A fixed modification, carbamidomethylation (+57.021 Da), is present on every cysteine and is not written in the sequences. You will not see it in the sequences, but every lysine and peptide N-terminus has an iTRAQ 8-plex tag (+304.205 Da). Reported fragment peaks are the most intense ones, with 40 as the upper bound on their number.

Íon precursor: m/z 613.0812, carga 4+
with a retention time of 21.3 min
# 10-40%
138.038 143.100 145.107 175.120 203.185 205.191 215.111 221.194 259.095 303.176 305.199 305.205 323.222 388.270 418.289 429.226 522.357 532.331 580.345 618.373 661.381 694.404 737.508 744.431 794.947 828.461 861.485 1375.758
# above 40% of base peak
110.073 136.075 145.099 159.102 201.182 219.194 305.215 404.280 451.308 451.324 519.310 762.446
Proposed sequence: VDVSGVNVDKFDDK
Posterior probability: 0.99
Modifications: only the fixed ones
Chemical formula: C87[13C]21H177N26[15N]3O34
Theoretical neutral mass: 2448.3628 Da
Error: -27.4 ppm
Intensity explained: 30%
Backbone bonds with an ion: 8 of 13
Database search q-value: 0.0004
Fragment ions:
| m/z | ion |
|---|---|
| 451.32 | y1 |
| 828.46 | y4 |
| 1375.76 | y6 |
| 794.95 | y8^2 |
| 404.28 | b1 |
| 519.31 | b2 |
| 618.37 | b3 |
| 762.45 | b5 |
| 861.49 | b6 |
| 744.43 | b5-18 |
| 305.22 | intact tag |

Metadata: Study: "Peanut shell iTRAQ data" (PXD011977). In terms of species, the sample is from Arachis hypogaea. Sample details: run type: fraction series; material: shell; extract: high-pH reversed-phase peptide fraction; itraq channels: mixed treatment conditions. enzyme=trypsin. MS used: TripleTOF 5600.